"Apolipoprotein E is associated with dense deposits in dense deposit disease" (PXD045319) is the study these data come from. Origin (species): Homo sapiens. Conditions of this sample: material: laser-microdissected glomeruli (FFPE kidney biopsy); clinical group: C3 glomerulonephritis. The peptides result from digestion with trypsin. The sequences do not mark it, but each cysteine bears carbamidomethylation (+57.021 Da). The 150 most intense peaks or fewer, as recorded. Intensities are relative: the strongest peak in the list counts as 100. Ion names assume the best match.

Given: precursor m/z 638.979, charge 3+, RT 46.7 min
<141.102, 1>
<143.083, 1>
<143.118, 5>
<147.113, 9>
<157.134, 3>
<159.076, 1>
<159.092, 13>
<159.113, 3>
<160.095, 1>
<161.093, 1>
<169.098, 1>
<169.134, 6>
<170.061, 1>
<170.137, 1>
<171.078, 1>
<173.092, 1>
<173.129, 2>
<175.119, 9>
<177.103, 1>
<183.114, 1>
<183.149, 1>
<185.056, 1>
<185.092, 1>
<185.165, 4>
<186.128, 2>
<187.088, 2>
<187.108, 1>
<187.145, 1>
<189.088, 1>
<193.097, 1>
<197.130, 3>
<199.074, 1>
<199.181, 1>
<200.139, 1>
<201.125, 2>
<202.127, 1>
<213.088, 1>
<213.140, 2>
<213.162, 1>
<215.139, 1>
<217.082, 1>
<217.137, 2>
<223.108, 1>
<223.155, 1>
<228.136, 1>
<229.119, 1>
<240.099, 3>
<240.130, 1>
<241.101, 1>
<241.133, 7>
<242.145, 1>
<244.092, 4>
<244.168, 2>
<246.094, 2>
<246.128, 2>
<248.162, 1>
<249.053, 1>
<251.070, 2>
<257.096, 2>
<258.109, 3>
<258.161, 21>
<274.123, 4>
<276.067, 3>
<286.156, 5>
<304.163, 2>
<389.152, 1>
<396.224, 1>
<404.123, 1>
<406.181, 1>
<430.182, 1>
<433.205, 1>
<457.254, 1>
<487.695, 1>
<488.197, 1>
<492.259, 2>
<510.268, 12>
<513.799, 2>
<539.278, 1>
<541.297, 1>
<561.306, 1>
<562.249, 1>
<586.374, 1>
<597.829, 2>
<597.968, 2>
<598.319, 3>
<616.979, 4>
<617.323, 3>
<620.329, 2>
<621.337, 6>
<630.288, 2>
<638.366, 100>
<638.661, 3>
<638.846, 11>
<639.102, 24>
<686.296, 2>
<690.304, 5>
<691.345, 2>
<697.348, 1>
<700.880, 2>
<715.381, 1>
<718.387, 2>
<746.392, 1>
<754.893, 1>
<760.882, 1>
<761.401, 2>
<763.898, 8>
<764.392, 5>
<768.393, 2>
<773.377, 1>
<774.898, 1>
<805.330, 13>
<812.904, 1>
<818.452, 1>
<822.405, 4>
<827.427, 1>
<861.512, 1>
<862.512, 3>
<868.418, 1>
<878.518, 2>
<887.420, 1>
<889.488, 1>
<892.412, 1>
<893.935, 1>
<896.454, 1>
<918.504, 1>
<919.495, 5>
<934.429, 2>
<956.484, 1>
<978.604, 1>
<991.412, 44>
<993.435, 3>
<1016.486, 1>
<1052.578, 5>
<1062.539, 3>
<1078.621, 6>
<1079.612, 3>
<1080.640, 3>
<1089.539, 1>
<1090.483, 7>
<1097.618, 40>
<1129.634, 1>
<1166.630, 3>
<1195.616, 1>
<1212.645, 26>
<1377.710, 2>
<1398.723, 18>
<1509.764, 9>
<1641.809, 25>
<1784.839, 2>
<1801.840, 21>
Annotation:
- y1+, 175.119
- y8++, 457.254
- y9++, 513.799
- y10+, 1097.618
- y11+, 1212.645
- y12+, 1398.723
- y13++, 763.898
- y14+, 1641.809
- y15+, 1801.840
- b2+, 274.123
- b3+, 389.152
- y11-NH3+, 1195.616
- y13-NH3+, 1509.764
- y13-H2O++, 754.893
- y15-H2O++, 892.412
- a2+, 246.128
- internal CDQ, 404.123
- immonium W, 159.092
- immonium W isotope, 160.095
Match: ICDQWDALGSLTHSRR, probability 99%
Modifications: only the fixed ones
Formula: C80H127N27O26S
Theoretical neutral mass: 1913.9166 Da
Matched intensity: 28%
Backbone bonds with an ion: 9 of 15
From protein: Alpha-actinin-4 (ACTN4, O43707)
Position in protein: 498-513
Species: Homo sapiens
Stretches of unproven order: G9-R15